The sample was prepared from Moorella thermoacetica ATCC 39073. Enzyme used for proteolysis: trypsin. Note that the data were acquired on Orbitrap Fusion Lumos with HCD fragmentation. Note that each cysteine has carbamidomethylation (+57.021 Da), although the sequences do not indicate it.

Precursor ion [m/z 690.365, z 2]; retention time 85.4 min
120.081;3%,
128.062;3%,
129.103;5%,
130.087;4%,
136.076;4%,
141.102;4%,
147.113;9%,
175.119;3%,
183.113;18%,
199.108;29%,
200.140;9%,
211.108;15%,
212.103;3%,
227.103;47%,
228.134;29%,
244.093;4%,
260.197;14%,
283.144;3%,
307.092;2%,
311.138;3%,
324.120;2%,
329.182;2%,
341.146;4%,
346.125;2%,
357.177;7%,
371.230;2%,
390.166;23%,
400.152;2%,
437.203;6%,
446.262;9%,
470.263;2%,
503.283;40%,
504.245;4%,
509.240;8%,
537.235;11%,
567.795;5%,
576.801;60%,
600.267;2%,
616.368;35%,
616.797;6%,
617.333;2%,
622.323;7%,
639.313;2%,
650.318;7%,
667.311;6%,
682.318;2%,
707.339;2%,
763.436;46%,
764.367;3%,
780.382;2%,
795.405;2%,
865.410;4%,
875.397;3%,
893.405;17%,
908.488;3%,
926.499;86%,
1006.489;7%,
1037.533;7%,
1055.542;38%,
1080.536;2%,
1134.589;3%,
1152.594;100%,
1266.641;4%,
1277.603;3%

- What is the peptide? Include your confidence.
  INPEYFLGGEIK
Chance of being right: 99%

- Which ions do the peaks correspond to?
  120.081 → imm F
129.103 → y1-H2O
130.087 → y1-NH3
136.076 → imm Y
147.113 → y1
199.108 → int PE-CO
200.140 → a2
211.108 → b2-NH3
212.103 → int NP
227.103 → int PE
228.134 → b2
244.093 → int GGE
260.197 → y2
283.144 → int YF-CO
311.138 → int YF
341.146 → int NPE
357.177 → int LGGE
371.230 → y3-H2O
390.166 → int PEY
437.203 → b4-NH3
446.262 → y4
503.283 → y5
537.235 → int PEYF
567.795 → y10-H2O^2
576.801 → y10^2
600.267 → b5-NH3
616.368 → y6
650.318 → int PEYFL
707.339 → int PEYFLG
763.436 → y7
764.367 → b6
908.488 → y8-H2O
926.499 → y8
1037.533 → y9-H2O
1055.542 → y9
1134.589 → y10-H2O
1152.594 → y10
1266.641 → y11

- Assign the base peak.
  For m/z 1152.594, the assignment is y10: the last 10 residues (PEYFLGGEIK), charge 1+.

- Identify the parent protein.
  5-oxoprolinase (ATP-hydrolyzing) (Moth_1967, Q2RH24), residues 377 to 388; it is shared, with other genes numbering 1.